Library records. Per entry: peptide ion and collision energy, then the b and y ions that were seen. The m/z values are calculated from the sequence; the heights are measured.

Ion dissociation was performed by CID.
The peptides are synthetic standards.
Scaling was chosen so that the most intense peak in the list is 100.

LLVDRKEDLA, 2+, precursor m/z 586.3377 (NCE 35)
[203.139 8] = y2
[227.175 45] = b2
[299.190 2] = b5(2+)
[318.166 8] = y3
[326.244 8] = b3
[363.237 5] = b6(2+)
[366.206 10] = y6(2+)
[423.719 5] = y7(2+)
[427.758 20] = b7(2+)
[441.271 20] = b4
[447.209 4] = y4
[473.254 95] = y8(2+)
[485.272 100] = b8(2+)
[529.796 52] = y9(2+)
[541.814 62] = b9(2+)
[575.304 20] = y5
[597.372 12] = b5
[725.467 31] = b6
[731.405 61] = y6
[846.432 40] = y7
[854.509 38] = b7
[945.500 74] = y8
[969.536 44] = b8
[1058.584 5] = y9

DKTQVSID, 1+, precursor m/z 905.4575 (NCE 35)
[345.177 2] = b3
[473.235 4] = b4
[561.288 4] = y5
[572.304 40] = b5
[659.336 17] = b6
[662.336 3] = y6
[772.420 100] = b7
[790.430 16] = y7

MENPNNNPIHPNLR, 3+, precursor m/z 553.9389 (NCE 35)
[175.119 2] = y1
[261.090 24] = b2
[288.203 1] = y2
[318.682 3] = y5(2+)
[375.133 19] = b3
[402.246 2] = y3
[423.751 14] = y7(2+)
[472.186 2] = b4
[480.772 7] = y8(2+)
[499.299 15] = y4
[537.794 6] = y9(2+)
[581.259 2] = b10(2+)
[586.229 3] = b5
[594.815 10] = y10(2+)
[629.785 1] = b11(2+)
[636.358 8] = y5
[643.342 100] = y11(2+)
[700.272 87] = b6
[743.349 1] = b13(2+)
[764.884 17] = y13(2+)
[814.315 3] = b7
[846.494 4] = y7

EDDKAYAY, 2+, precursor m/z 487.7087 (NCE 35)
[182.081 100] = y1
[244.603 3] = b4(2+)
[245.077 2] = b2
[253.118 57] = y2
[365.674 14] = y6(2+)
[397.172 19] = b7(2+)
[416.182 12] = y3
[423.187 5] = y7(2+)
[615.314 2] = y5
[722.299 9] = b6
[730.341 9] = y6
[793.336 34] = b7

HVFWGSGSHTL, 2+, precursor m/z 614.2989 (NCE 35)
[233.150 3] = y2
[237.135 53] = b2
[370.208 73] = y3
[384.203 13] = b3
[386.182 10] = b7(2+)
[457.241 3] = y4
[498.228 23] = b9(2+)
[514.262 7] = y5
[548.752 100] = b10(2+)
[570.282 40] = b4
[658.315 17] = y7
[844.395 20] = y8
[858.389 10] = b8
[991.463 90] = y9
[995.448 3] = b9
[1090.532 7] = y10

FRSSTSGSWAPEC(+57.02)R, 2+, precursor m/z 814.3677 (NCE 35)
[304.177 9] = b2
[335.150 69] = y2
[362.175 1] = b7(2+)
[391.209 3] = b3
[464.192 4] = y3
[478.241 3] = b4
[481.711 2] = y8(2+)
[498.730 2] = b9(2+)
[525.227 4] = y9(2+)
[534.249 1] = b10(2+)
[561.245 52] = y4
[575.751 1] = y10(2+)
[579.289 3] = b5
[582.775 2] = b11(2+)
[619.267 2] = y11(2+)
[632.282 29] = y5
[647.297 2] = b12(2+)
[662.783 2] = y12(2+)
[666.321 7] = b6
[723.342 9] = b7
[727.312 2] = b13(2+)
[740.833 16] = y13(2+)
[818.361 2] = y6
[905.393 10] = y7
[962.415 20] = y8
[996.453 19] = b9
[1049.447 26] = y9
[1067.490 73] = b10
[1150.495 8] = y10
[1164.543 3] = b11
[1237.527 10] = y11
[1293.586 100] = b12
[1324.559 38] = y12
[1453.616 7] = b13
[1480.660 2] = y13

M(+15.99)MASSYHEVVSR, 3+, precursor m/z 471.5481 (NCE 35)
[262.151 2] = y2
[279.083 9] = b2
[350.120 8] = b3
[361.219 5] = y3
[363.698 8] = y6(2+)
[412.657 6] = b7(2+)
[437.152 2] = b4
[445.230 9] = y7(2+)
[460.288 20] = y4
[488.746 8] = y8(2+)
[532.262 45] = y9(2+)
[567.781 100] = y10(2+)
[589.330 8] = y5
[633.301 17] = y11(2+)

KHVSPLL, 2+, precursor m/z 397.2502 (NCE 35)
[132.102 24] = y1
[245.186 8] = y2
[266.161 14] = b2
[275.161 5] = b5(2+)
[331.703 100] = b6(2+)
[342.239 36] = y3
[365.230 73] = b3
[429.271 75] = y4
[452.262 27] = b4
[528.339 8] = y5
[549.314 5] = b5
[662.398 79] = b6
[665.398 3] = y6

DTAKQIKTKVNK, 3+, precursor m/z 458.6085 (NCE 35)
[217.082 21] = b2
[295.187 21] = y5(2+)
[360.224 14] = y3
[416.214 71] = b4
[443.753 36] = b8(2+)
[479.806 14] = y8(2+)
[488.319 7] = y4
[507.801 14] = b9(2+)
[544.273 50] = b5
[557.335 36] = b10(2+)
[579.372 86] = y10(2+)
[589.367 50] = y5
[614.356 100] = b11(2+)
[657.357 29] = b6
[785.452 7] = b7

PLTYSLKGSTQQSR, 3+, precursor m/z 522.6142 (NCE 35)
[211.144 6] = b2
[312.192 1] = b3
[446.236 10] = y8(2+)
[502.778 3] = y9(2+)
[518.268 3] = y4
[546.294 6] = y10(2+)
[619.316 3] = y5
[627.826 15] = y11(2+)
[678.349 100] = y12(2+)
[734.891 15] = y13(2+)
[763.369 6] = y7

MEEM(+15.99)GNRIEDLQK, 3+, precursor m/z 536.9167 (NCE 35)
[261.090 10] = b2
[373.208 1] = y6(2+)
[388.255 9] = y3
[390.133 3] = b3
[432.671 2] = b7(2+)
[451.259 3] = y7(2+)
[489.213 2] = b8(2+)
[503.282 4] = y4
[508.280 2] = y8(2+)
[610.309 15] = y10(2+)
[611.247 8] = b10(2+)
[632.325 4] = y5
[667.789 2] = b11(2+)
[674.830 100] = y11(2+)
[731.819 3] = b12(2+)
[739.351 70] = y12(2+)
[745.409 2] = y6

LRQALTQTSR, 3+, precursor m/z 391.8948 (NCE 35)
[235.148 10] = b4(2+)
[246.132 3] = y4(2+)
[262.151 23] = y2
[291.690 68] = b5(2+)
[296.656 26] = y5(2+)
[342.214 35] = b6(2+)
[353.198 13] = y6(2+)
[363.199 32] = y3
[398.251 10] = b3
[406.243 10] = b7(2+)
[452.746 10] = y8(2+)
[456.767 6] = b8(2+)
[469.288 48] = b4
[491.257 23] = y4
[582.372 58] = b5
[592.305 100] = y5
[683.420 3] = b6

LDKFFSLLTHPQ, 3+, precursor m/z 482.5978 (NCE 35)
[147.076 3] = y1
[229.118 7] = b2
[241.622 2] = y4(2+)
[244.129 95] = y2
[252.644 3] = b4(2+)
[298.164 29] = y5(2+)
[326.179 2] = b5(2+)
[354.706 17] = y6(2+)
[357.213 10] = b3
[369.695 47] = b6(2+)
[381.188 11] = y3
[398.222 10] = y7(2+)
[426.237 41] = b7(2+)
[471.756 5] = y8(2+)
[482.236 2] = y4
[533.303 6] = b9(2+)
[545.290 2] = y9(2+)
[595.320 100] = y5
[601.832 24] = b10(2+)
[609.338 28] = y10(2+)
[650.358 6] = b11(2+)
[651.350 12] = b5
[666.851 34] = y11(2+)
[708.404 13] = y6
[738.382 32] = b6
[795.436 3] = y7
[851.466 34] = b7